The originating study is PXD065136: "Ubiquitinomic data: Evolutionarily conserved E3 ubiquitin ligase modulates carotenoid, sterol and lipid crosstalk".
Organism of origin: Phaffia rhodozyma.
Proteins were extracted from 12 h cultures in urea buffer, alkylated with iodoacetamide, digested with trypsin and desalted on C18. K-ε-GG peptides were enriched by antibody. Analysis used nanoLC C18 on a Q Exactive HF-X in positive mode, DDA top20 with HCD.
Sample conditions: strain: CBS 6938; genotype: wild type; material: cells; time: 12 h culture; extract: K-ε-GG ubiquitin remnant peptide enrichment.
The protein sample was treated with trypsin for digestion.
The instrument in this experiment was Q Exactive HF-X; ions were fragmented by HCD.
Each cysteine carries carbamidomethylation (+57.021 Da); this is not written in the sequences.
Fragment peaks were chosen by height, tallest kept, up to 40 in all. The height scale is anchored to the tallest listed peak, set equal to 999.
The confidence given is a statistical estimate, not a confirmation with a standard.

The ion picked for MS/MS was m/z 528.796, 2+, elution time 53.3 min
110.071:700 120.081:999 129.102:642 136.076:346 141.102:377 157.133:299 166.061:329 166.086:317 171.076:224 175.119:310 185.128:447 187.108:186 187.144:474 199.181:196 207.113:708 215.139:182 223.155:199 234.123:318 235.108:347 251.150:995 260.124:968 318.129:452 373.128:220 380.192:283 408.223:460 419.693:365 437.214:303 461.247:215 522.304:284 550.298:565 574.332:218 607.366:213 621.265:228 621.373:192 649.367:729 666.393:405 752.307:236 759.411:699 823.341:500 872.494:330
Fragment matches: 110.07: imm. H; 120.08: imm. F; 166.09: y1; 223.16: a2; 251.15: b2; 380.19: b3; 408.22: y2; 437.21: b4; 522.30: a5; 550.30: b5; 621.37: a6; 649.37: b6
Sequence: LHEGIVK[GG]F - secure, 99%
PTMs: a diglycine remnant of ubiquitin on K7 | Formula: C49H77N13O13 | Share of listed intensity explained: 37% | Taxon: Phaffia rhodozyma | Precursor neutral mass: 1055.577 Da | Peptide ends: one end was not made by the enzyme